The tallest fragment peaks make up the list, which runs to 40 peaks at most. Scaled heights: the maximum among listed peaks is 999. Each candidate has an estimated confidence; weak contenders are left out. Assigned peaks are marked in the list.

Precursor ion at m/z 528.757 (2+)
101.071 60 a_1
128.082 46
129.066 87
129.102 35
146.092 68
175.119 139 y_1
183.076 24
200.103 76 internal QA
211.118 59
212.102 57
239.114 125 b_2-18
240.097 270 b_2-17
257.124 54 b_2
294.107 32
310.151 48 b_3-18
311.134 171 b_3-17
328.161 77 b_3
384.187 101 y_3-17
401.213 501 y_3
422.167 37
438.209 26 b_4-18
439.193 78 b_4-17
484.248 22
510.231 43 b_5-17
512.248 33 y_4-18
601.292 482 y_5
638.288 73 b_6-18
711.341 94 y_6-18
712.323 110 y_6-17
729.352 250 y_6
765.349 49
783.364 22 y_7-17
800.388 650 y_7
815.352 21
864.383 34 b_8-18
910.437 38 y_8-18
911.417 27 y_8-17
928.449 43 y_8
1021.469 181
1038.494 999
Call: QQAQAEPER
Probability: 99%
Modifications: none
Elemental formula: C42H69N15O17
Theoretical neutral mass: 1055.4996 Da
Intensity explained: 68%
Measured neutral mass: 1055.499 Da

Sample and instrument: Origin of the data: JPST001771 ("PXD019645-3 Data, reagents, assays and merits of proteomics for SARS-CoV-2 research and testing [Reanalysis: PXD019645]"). Experimental condition: material: cells. Enzyme: trypsin. MS used: Orbitrap Fusion Lumos.